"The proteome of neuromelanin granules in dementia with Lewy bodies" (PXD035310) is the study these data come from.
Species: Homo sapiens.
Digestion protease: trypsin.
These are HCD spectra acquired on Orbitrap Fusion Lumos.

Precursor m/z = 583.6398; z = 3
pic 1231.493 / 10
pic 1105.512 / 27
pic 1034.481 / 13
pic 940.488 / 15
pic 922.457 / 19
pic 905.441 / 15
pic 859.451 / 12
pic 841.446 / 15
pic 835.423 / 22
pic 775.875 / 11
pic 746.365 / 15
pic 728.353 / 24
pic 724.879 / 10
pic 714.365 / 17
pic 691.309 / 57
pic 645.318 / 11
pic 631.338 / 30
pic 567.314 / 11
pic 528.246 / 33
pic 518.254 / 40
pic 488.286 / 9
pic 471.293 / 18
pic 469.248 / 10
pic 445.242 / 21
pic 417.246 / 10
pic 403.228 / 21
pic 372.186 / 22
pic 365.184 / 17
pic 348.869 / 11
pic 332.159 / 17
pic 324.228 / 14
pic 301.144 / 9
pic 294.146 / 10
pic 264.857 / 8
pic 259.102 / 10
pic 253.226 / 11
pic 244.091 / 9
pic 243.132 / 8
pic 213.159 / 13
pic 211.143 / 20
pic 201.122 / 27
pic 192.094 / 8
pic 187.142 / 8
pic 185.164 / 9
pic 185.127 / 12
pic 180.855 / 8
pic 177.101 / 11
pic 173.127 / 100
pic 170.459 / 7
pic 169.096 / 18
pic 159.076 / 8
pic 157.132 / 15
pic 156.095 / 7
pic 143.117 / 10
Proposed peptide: ELLQTELSGFLDAQK[Carbamidomethyl]
ID confidence: less likely, 35%
Identified fragments: {"243.13": "b(2)", "403.23": "y(3)", "518.25": "y(4)", "567.31": "b(5)-H2O", "631.34": "y(5)", "714.37": "b(6)", "835.42": "y(7)", "905.44": "y(8)-NH3", "922.46": "y(8)"}